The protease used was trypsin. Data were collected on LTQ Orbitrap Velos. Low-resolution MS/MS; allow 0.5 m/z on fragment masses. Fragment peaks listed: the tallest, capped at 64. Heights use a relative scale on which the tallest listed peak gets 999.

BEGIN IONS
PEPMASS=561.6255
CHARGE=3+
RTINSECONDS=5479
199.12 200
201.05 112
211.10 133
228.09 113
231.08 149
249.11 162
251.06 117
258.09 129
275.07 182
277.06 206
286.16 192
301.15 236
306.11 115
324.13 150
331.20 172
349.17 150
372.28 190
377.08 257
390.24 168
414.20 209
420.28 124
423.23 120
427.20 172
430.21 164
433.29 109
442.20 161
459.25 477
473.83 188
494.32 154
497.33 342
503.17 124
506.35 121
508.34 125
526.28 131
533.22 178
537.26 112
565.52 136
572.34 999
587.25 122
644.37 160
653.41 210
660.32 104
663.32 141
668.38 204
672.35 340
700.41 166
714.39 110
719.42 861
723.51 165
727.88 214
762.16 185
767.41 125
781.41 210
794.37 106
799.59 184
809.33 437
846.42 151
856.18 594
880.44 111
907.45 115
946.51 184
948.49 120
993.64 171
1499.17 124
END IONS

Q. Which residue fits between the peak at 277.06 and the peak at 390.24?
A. A difference of 113.18 is observed; it matches leucine or isoleucine (L/I), residue mass 113.08.

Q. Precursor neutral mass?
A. 1681.855 Da = 3 × (m/z − 1.00728).

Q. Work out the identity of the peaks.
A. 331.20 -> y3 | 459.25 -> y4 | 572.34 -> y5 | 719.42 -> y6 | 993.64 -> y8 | 497.33 -> y8^2+ | 277.06 -> b2 | 390.24 -> b3 | 414.20 -> b6^2+ | 442.20 -> y4-NH3 | 672.35 -> b5-H2O | 809.33 -> b6-H2O | 473.83 -> b7-H2O^2+ | 249.11 -> a2

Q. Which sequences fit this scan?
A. EFLYHHHFLQVGR - 99%

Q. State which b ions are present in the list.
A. b2, b3 and b6.